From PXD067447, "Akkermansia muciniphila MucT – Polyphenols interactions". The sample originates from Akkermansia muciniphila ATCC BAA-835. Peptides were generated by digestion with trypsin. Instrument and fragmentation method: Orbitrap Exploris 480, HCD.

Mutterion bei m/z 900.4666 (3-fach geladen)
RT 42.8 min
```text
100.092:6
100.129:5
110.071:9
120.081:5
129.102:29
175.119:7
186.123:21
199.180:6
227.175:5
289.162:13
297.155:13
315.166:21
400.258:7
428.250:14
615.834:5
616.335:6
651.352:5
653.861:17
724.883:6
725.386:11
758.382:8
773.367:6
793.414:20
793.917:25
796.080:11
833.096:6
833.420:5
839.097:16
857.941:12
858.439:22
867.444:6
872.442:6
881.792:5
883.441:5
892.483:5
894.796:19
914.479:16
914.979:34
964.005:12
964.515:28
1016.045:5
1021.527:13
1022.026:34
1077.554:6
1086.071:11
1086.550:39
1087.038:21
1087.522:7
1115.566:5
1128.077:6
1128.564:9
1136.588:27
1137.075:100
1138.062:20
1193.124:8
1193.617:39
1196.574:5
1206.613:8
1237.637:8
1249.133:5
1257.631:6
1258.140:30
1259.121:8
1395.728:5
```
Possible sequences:
1. GKEITEDVLEHFAPVIFREAENR: 0.99
Elemental formula: C120H187N33O38
Monoisotopic mass: 2698.3715 Da
Error: +2.4 ppm
Backbone bonds with an ion: 14 of 22
Source protein: Ornithine carbamoyltransferase (arcB, B2UML6)
Taxon: Akkermansia muciniphila
Precursor neutral mass: 2698.378 Da
Order not fixed by the main ion series: G1-K2, T5-E6, P14-V15, I16-E21
Peak identities:
y15^2+ M+1 914.979
y16^2+ M+1 964.515
y13^2+ M+1 793.917
y14^2+ M+1 858.439
b3 315.166
b2 186.123
y13^2+ 793.414
p-NH3^3+ 894.796
y15^2+ 914.479
b4 428.250
y2 289.162
y17^2+ 1021.527
b3-H2O 297.155
y16^2+ 964.005
y14^2+ 857.941
H immonium 110.071
y20^2+ 1193.124
a4 400.258
y1 175.119
b7 773.367
y10^2+ M+1 616.335
y12^2+ 724.883
b8 872.442
y21^2+ 1257.631
y11^2+ 651.352
b15^2+ 833.420
y21-NH3^2+ 1249.133
y10^2+ 615.834
F immonium 120.081